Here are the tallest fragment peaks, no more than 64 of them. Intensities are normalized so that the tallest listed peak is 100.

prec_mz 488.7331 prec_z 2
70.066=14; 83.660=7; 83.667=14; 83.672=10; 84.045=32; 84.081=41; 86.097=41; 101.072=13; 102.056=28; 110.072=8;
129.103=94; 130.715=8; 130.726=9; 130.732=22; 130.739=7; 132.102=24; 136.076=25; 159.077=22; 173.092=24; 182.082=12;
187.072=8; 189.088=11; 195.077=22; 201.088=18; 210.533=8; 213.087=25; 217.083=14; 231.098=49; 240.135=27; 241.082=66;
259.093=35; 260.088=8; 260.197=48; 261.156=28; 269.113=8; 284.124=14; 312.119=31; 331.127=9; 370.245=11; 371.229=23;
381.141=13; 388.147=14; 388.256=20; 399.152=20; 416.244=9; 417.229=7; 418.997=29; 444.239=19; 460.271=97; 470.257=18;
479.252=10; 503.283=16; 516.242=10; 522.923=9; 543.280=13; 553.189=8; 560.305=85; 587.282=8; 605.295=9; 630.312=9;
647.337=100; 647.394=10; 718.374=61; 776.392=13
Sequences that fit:
1. EEASGDQKL, probability 0.99
PTMs: none
Precursor error: +0.8 ppm
Protein: RE1-silencing transcription factor (REST, Q13127)
Location: 874-882
Neutral mass: 975.452 Da
Stretches of unproven order: none
Identified fragments: 132.102: y_1 | 260.197: y_2 | 388.256: y_3 | 503.283: y_4 | 560.305: y_5 | 647.337: y_6 | 718.374: y_7 | 259.093: b_2 | 370.245: y_3-H2O | 371.229: y_3-NH3 | 543.280: y_5-NH3 | 630.312: y_6-NH3 | 241.082: b_2-H2O | 312.119: b_3-H2O | 399.152: b_4-H2O | 102.056: a_1 | 231.098: a_2 | 159.077: internal AS | 173.092: internal EA-CO | 201.088: internal EA | 260.088: internal SGD | 331.127: internal ASGD | 388.147: internal SGDQ | 84.045: imm(E-H2O) | 84.081: imm(K-NH3) | 86.097: imm(L/I) | 101.072: imm(Q)

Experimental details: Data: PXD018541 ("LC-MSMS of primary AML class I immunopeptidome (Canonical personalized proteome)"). Organism: Homo sapiens. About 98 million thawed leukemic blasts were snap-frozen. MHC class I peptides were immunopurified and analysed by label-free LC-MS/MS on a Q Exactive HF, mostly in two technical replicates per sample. Experimental condition: material: xenograft tumor from NSG mouse; clinical group: acute myeloid leukemia; extract: MHC class I peptides. The spectra come from peptides that were not subjected to protease digestion. Data were collected on Q Exactive HF.